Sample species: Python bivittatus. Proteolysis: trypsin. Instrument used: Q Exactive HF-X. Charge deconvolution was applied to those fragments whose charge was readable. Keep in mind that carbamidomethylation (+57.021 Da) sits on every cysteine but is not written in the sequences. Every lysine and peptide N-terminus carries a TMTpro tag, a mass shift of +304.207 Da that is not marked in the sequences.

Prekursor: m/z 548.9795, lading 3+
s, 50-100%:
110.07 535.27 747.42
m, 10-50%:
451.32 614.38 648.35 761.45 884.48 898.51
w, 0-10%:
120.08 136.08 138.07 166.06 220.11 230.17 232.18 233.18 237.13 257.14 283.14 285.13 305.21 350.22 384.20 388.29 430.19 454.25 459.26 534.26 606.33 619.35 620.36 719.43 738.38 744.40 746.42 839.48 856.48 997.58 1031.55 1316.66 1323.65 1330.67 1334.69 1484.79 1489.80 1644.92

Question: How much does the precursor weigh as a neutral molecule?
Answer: Subtract 1.00728 from the m/z and multiply the result by 3: 1643.917 Da.

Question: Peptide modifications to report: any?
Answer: None.

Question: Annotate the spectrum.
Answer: 451.32 [y1 +K], 614.38 [y2 +Y], 761.45 [y3 +F], 898.51 [y4 +H], 997.58 [y5 +V], 535.27 [b2 +DD], 648.35 [b3 +I], 747.42 [b4 +V], 884.48 [b5 +H], 1031.55 [b6 +F], 620.36 [a3], 719.43 [a4], 856.48 [a5], 1644.92 [precursor], 237.13 [VH internal], 257.14 [HF-CO internal], 285.13 [HF internal], 350.22 [IVH internal], 384.20 [VHF internal], 110.07 [Imm-H], 120.08 [Imm-F], 136.08 [Imm-Y], 305.21 [whole tag]

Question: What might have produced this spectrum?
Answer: {"DDIVHFYK": "99%"}

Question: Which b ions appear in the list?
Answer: b2, b3, b4, b5 and b6.